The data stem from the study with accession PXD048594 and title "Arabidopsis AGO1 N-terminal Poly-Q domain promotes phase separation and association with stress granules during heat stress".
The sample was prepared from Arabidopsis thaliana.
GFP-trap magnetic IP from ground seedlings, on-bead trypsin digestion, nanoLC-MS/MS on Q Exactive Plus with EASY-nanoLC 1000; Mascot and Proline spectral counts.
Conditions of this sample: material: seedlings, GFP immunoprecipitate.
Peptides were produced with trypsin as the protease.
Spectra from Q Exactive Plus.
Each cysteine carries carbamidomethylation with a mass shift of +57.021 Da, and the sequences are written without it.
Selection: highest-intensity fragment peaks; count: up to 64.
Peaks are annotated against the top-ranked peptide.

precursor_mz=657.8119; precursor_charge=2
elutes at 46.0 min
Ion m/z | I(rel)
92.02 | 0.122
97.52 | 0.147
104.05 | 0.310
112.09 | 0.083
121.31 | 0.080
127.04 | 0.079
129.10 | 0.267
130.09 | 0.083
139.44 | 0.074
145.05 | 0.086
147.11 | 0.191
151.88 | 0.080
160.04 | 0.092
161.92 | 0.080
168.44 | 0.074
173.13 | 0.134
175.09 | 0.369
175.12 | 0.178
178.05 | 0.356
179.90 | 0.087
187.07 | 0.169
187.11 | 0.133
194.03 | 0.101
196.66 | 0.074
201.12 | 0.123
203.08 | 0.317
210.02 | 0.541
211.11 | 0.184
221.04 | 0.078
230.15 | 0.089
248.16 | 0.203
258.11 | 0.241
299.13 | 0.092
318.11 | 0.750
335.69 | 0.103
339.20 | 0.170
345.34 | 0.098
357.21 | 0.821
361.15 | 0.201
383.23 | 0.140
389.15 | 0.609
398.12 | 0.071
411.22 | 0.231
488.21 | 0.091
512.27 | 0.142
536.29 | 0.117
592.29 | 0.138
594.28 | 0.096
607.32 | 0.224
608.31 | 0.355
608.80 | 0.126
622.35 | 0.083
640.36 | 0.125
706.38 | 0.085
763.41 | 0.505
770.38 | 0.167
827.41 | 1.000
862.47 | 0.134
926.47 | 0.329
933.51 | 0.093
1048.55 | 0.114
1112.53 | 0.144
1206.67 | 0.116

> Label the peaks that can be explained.
147.11 is y1, 536.29 is y5, 607.32 is y6, 770.38 is y7, 827.41 is y8, 926.47 is y9, 1112.53 is y11, 592.29 is y12 2+, 203.08 is b2, 318.11 is b3, 389.15 is b4, 488.21 is b5, 129.10 is y1-H2O, 130.09 is y1-NH3, 187.11 is y2-NH3, 706.38 is y7-CH4SO, 763.41 is y8-CH4SO, 862.47 is y9-CH4SO, 933.51 is y10-CH4SO, 175.09 is a2, 361.15 is a4, 258.11 is ADA internal, 104.05 is immonium M

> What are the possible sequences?
MADAVGYAGM[Oxidation]KGK
Posterior probability: 0.99

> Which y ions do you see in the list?
y1, y5, y6, y7, y8, y9, y11 and y12.